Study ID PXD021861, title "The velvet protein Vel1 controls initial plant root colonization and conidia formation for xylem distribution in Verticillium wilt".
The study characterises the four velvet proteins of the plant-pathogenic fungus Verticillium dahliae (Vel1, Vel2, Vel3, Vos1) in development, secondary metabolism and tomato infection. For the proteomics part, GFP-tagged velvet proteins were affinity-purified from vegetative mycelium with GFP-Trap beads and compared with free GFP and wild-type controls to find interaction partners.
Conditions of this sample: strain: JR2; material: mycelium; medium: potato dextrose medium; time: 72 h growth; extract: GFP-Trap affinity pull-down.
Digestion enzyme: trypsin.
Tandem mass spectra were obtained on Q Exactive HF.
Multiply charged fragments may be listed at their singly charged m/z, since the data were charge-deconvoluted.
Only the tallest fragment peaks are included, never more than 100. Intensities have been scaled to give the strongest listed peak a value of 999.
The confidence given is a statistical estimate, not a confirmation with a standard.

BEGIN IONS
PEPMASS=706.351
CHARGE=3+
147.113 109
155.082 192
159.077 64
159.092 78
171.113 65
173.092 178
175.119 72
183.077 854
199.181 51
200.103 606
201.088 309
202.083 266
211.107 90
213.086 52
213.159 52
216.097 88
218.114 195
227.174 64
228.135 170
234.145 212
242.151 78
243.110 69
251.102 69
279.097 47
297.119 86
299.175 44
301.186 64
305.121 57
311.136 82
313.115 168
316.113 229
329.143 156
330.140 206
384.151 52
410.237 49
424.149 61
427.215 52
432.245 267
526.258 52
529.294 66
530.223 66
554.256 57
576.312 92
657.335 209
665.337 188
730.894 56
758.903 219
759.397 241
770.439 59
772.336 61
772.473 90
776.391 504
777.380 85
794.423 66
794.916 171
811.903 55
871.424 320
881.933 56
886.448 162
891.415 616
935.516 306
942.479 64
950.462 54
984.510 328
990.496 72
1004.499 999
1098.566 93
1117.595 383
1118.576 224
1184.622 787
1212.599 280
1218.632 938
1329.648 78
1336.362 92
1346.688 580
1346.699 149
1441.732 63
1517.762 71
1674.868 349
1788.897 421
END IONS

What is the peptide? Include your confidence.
{"[Acetyl]-SAQNSAGIQTLLDAERDASK": "99%"}

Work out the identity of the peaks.
147.113 = y(1), 159.077 = SA internal, 171.113 = GI internal, 173.092 = a(2), 183.077 = b(2)-H2O, 199.181 = LL-CO internal, 200.103 = AQ internal, 201.088 = b(2), 202.083 = NS internal, 216.097 = SAG internal, 227.174 = LL internal, 234.145 = y(2), 242.151 = IQ internal, 243.110 = QN internal, 311.136 = b(3)-H2O, 316.113 = DAE internal, 329.143 = b(3), 330.140 = QNS internal, 530.223 = b(5), 576.312 = y(5), 665.337 = y(12)-NH3^2, 758.903 = y(14)^2, 776.391 = y(7), 794.423 = y(15)^2, 886.448 = y(17)-NH3^2, 891.415 = y(8), 950.462 = y(18)-NH3^2, 1004.499 = y(9), 1117.595 = y(10), 1218.632 = y(11), 1329.648 = y(12)-NH3, 1346.688 = y(12), 1674.868 = y(16), 1788.897 = y(17)

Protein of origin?
V-type proton ATPase subunit G (BJF96_g1553, A0A2J8DPF1), residues 2 to 21.

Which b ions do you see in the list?
b2, b3 and b5.

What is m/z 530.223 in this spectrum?
Ion: b(5). m/z: 530.223. Corresponds to the first 5 residues (SAQNS), charge 1+.